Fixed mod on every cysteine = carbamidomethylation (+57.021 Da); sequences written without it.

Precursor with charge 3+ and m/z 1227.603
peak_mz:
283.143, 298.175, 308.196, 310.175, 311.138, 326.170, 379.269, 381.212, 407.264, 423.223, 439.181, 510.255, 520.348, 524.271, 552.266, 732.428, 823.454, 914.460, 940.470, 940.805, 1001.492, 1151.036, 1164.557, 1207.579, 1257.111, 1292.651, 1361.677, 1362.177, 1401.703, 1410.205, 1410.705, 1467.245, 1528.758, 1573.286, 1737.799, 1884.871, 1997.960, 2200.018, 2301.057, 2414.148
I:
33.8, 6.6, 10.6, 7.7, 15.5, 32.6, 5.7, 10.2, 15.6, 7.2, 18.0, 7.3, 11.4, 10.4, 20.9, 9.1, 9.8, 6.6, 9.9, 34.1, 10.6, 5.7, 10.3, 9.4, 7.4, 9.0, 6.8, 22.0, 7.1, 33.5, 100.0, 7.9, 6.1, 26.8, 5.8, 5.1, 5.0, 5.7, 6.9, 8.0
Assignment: YFPEPDLPPLVLTSDLFEEADKYSGSFLEAYK
Conf.: 0.90
Modified residues: none
Share of listed intensity explained: 63%
Bonds covered: 10 of 31
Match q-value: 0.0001
Protein match: Aspartyl/glutamyl-tRNA(Asn/Gln) amidotransferase subunit B (gatB, B5Y6U9)
Location: 272-303
Residues the ladder does not order: Y1-F2, P3-L7, P9-D21, G25-L28, Y31-K32
Labelled peaks: [(1410.71, "y25^2 isotope"), (283.14, "a2"), (1410.21, "y25^2"), (326.17, "int(PDL)"), (552.27, "int(PEPDL)"), (439.18, "int(PEPD)"), (407.26, "int(PPLV)"), (311.14, "b2"), (520.35, "int(PPLVL)"), (1001.49, "y9"), (308.20, "int(LPP)"), (1164.56, "y10"), (381.21, "y3"), (1292.65, "y11"), (310.18, "y2"), (510.26, "y4"), (423.22, "int(PDLP)"), (1361.68, "y24^2"), (914.46, "y8")]

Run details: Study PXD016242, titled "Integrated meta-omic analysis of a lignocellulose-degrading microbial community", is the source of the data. Recorded for this sample: organism: SEM1b microbial consortium (Ruminiclostridium thermocellum, Coprothermobacter proteolyticus, Methanothermobacter thermautotrophicus and others); material: cells from culture; medium: spruce cellulose medium; time: 18 h. Protease: trypsin. Acquisition: HCD on Q Exactive.